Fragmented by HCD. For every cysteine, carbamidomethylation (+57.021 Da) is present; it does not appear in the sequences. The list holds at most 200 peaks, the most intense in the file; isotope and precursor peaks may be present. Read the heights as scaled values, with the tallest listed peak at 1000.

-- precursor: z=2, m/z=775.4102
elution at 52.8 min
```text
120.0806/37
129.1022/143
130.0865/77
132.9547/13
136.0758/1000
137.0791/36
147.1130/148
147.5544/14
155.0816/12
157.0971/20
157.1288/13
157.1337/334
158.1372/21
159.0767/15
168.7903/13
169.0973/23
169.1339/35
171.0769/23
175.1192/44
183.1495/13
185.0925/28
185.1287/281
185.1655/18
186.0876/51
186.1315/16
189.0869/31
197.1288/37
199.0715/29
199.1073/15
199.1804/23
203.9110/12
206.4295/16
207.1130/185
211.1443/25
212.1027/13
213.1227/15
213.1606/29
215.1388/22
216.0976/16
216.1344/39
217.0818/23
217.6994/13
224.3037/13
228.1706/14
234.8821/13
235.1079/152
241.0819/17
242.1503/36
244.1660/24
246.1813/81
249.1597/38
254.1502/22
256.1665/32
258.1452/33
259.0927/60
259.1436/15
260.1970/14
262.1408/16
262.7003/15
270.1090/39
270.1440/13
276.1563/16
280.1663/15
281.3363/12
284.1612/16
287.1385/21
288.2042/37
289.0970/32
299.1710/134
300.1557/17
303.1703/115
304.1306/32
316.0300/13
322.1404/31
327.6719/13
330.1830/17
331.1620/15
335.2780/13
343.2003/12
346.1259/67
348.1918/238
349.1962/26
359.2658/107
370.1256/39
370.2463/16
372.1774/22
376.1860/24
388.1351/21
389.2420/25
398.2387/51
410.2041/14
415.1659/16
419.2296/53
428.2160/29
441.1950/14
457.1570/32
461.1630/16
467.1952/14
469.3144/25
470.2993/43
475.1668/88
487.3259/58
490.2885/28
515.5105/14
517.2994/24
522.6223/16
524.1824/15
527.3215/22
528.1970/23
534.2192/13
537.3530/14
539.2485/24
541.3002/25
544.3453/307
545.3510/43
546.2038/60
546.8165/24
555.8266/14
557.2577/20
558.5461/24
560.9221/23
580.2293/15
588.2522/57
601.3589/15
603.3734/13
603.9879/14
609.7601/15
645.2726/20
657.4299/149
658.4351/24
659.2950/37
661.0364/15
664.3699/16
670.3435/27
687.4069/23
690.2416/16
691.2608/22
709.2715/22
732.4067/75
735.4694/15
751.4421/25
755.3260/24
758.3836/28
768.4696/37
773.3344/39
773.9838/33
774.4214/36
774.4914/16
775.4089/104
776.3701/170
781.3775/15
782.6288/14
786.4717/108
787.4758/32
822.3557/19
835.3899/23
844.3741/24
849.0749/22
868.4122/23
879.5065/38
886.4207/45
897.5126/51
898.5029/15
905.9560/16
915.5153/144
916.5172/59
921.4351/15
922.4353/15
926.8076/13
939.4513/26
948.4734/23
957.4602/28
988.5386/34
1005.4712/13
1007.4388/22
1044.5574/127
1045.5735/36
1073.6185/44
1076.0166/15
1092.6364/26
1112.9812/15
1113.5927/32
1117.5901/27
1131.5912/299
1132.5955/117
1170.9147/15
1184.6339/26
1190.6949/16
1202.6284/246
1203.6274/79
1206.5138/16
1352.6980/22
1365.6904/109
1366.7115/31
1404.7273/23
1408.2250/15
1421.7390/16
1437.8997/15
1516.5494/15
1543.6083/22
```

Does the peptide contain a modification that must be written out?
Modifications to report: none.

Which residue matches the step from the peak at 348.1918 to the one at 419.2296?
For a gap of 71.0378, the match is alanine (A), with residue mass 71.0371.

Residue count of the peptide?
Its length is 14 residues.

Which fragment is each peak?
[(147.1130, "y1"), (246.1813, "y2"), (359.2658, "y3"), (487.3259, "y4"), (544.3453, "y5"), (657.4299, "y6"), (786.4717, "y7"), (915.5153, "y8"), (1044.5574, "y9"), (1131.5912, "y10"), (1202.6284, "y11"), (1365.6904, "y12"), (185.1287, "b2"), (348.1918, "b3"), (419.2296, "b4"), (129.1022, "y1-18"), (130.0865, "y1-17"), (228.1706, "y2-18"), (469.3144, "y4-18"), (470.2993, "y4-17"), (527.3215, "y5-17"), (768.4696, "y7-18"), (897.5126, "y8-18"), (330.1830, "b3-18"), (157.1337, "a2"), (775.4089, "prec(2+)"), (159.0767, "internal AS"), (185.1655, "internal LV-28"), (186.0876, "internal GQ"), (189.0869, "internal SE-28"), (199.0715, "internal SE-18"), (207.1130, "internal YA-28"), (213.1606, "internal LV"), (217.0818, "internal SE"), (235.1079, "internal YA"), (241.0819, "internal EE-18"), (242.1503, "internal QL"), (259.0927, "internal EE"), (299.1710, "internal IGQ"), (300.1557, "internal EIG"), (304.1306, "internal YAS-18"), (322.1404, "internal YAS"), (346.1259, "internal SEE"), (370.1256, "internal EEE-18"), (372.1774, "internal EEI"), (388.1351, "internal EEE"), (398.2387, "internal GQLV"), (428.2160, "internal EIGQ"), (475.1668, "internal SEEE"), (136.0758, "imm(Y)"), (137.0791, "imm(Y) M+1"), (158.1372, "a2 M+1"), (186.1315, "b2 M+1"), (349.1962, "b3 M+1"), (545.3510, "y5 M+1"), (658.4351, "y6 M+1"), (787.4758, "y7 M+1"), (916.5172, "y8 M+1"), (1132.5955, "y10 M+1"), (1203.6274, "y11 M+1")]

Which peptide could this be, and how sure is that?
ALYASEEEIGQLVK
Probability: 0.99

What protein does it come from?
Uroporphyrinogen decarboxylase (UROD, P06132), residues 309 to 322.

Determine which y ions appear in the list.
y1, y2, y3, y4, y5, y6, y7, y8, y9, y10, y11 and y12.